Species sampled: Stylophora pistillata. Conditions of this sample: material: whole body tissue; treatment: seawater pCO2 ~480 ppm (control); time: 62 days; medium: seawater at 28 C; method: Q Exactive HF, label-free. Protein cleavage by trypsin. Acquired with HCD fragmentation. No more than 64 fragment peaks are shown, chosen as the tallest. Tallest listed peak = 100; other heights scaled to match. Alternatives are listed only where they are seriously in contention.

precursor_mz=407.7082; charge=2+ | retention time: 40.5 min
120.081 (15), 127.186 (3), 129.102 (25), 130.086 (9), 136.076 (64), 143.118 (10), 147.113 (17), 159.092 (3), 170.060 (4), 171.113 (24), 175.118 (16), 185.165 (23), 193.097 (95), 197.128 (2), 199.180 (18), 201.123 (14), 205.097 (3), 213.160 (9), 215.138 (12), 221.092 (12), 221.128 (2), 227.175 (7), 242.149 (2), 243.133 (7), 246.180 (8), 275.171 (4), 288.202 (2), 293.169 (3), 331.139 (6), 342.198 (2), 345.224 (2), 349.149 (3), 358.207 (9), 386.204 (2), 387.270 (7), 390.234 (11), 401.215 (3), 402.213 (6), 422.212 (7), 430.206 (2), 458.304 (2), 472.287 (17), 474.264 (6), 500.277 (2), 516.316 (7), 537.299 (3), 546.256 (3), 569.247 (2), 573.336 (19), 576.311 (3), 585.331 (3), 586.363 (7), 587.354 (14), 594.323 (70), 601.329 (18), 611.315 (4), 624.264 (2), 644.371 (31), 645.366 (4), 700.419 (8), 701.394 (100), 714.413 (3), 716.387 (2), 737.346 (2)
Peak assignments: imm(F) = 120.08, y1-H2O = 129.10, y1-NH3 = 130.09, imm(Y) = 136.08, y1 = 147.11, a2 = 193.10, b2 = 221.09, y2 = 246.18, int GFGS = 349.15, y4 = 390.23, y5 = 537.30, y6-H2O = 576.31, y6 = 594.32
Best match: GYGFGSVK - leaning